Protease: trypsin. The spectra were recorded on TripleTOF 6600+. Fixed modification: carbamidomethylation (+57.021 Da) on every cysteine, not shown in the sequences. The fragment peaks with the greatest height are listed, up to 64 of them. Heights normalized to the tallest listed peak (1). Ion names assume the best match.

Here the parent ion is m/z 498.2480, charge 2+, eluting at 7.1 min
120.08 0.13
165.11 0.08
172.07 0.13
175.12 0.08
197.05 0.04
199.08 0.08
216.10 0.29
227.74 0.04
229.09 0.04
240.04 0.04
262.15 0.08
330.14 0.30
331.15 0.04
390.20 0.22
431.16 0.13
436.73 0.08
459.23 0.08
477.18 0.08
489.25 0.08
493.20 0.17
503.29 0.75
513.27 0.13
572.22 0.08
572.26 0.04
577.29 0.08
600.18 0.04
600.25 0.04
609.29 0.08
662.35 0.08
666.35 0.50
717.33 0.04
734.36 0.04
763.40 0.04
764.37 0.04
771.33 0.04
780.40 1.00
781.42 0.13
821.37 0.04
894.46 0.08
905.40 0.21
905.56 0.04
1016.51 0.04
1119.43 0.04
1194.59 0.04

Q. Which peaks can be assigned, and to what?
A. 175.12 = y1+ +R | 262.15 = y2+ +S | 390.20 = y3+ +Q | 503.29 = y4+ +I | 666.35 = y5+ +Y | 780.40 = y6+ +N | 894.46 = y7+ +N | 216.10 = b2+ +TN | 330.14 = b3+ +N | 493.20 = b4+ +Y | 734.36 = b6+ +IQ | 821.37 = b7+ +S | 199.08 = b2-NH3+ | 717.33 = b6-NH3+ | 489.25 = precursor-H2O++

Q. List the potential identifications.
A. TNNYIQSR
Estimated confidence: 0.99
Runners-up: -

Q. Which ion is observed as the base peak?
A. Identity of m/z 780.40: y6+ - the last 6 residues (NYIQSR), charge 1+.

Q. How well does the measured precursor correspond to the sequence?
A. -1.8 ppm, based on a calculated m/z of 498.2489.

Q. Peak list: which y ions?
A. y1, y2, y3, y4, y5, y6 and y7.